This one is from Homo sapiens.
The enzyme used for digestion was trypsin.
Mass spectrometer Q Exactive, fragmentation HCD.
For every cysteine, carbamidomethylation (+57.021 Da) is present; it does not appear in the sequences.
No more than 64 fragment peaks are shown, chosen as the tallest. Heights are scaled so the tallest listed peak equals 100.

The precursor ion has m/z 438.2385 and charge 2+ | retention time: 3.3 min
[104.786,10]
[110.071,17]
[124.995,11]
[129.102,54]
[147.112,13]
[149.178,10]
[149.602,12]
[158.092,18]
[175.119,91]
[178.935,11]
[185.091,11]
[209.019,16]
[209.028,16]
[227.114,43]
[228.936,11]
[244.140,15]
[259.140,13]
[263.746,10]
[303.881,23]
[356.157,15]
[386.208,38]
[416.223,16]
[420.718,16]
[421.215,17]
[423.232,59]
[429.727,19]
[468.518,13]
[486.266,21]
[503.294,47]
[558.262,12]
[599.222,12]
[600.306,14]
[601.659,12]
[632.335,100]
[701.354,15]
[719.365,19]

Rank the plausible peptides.
  SRELNTR | 95%

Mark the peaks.
175.12 y1 +R, 503.29 y4 +LNT, 632.34 y5 +E, 244.14 b2 +SR, 486.27 b4 +EL, 600.31 b5 +N, 701.35 b6 +T, 158.09 y1-NH3, 259.14 y2-NH3, 386.21 y6-NH3^2, 227.11 b2-NH3, 356.16 b3-NH3, 429.73 parent-NH3^2

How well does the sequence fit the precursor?
m/z (calc) = 438.2383; error = +0.4 ppm.

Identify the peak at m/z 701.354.
That peak, m/z 701.354, is b6: the first 6 residues (SRELNT), charge 1+.